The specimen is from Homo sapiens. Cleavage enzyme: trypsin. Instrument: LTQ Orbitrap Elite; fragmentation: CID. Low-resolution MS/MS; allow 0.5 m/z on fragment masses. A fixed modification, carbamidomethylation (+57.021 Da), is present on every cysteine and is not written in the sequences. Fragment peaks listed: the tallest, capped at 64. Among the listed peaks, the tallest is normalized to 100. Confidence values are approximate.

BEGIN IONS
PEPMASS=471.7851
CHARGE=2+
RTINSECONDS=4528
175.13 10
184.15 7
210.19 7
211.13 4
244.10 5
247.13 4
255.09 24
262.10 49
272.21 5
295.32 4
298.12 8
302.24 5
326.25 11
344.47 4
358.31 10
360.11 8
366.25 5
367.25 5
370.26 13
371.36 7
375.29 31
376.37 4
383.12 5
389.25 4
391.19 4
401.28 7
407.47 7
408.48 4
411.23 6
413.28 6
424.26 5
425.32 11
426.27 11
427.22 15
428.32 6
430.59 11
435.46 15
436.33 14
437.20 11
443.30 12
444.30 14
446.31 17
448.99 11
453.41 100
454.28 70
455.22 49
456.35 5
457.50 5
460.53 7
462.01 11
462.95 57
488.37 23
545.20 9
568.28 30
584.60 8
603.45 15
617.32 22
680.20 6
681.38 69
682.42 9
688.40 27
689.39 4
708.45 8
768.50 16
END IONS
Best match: (+27.99)-LIAELLSR - highly likely, 90%
Share of listed intensity explained: 43%
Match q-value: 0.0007
Residues the ladder does not order: none
Fragment assignments: 681.38: b6+; 462.95: p-H2O++; 262.10: y2+; 375.29: y3+; 568.28: b5+; 688.40: y6+; 255.09: b2+; 488.37: y4+; 617.32: y5+; 768.50: b7+; 427.22: a4+; 326.25: b3+; 175.13: y1+; 682.42: b6+ M+1; 298.12: a3+; 401.28: y7++; 244.10: y2-H2O+; 376.37: y3+ M+1; 689.39: y6+ M+1